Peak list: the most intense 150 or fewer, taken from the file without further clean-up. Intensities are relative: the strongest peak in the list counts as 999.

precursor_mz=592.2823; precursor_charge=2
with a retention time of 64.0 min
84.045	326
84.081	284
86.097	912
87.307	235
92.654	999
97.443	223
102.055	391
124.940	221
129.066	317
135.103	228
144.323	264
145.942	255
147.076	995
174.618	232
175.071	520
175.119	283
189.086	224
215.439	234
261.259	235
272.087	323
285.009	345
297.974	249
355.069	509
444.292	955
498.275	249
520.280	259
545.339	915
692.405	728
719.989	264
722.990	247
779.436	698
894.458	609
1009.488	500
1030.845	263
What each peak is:
175.12	y1
444.29	y4
545.34	y5
692.41	y6
779.44	y7
894.46	y8
1009.49	y9
175.07	b2
272.09	b3-H2O
147.08	a2
86.10	imm(L/I)
ID: SSDDSFTGLVR
Confidence in the match: 99%
Precursor mass error: -1.4 ppm
Cleavages seen: 7 of 10
From protein: LLGL scribble cell polarity complex component 2 (LLGL2, A0A671VEE8)
Protein positions: 716-726
Species: Sparus aurata
Measured neutral mass: 1182.550 Da
Order not shown by the fragments: G8-V10

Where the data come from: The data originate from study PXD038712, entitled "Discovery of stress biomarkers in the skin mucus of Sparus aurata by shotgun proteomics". The biological material was derived from Sparus aurata. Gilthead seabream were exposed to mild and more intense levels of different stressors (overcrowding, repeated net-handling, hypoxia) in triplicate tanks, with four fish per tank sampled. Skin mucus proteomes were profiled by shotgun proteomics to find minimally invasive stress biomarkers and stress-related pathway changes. Proteolysis: trypsin. Acquired on Q Exactive.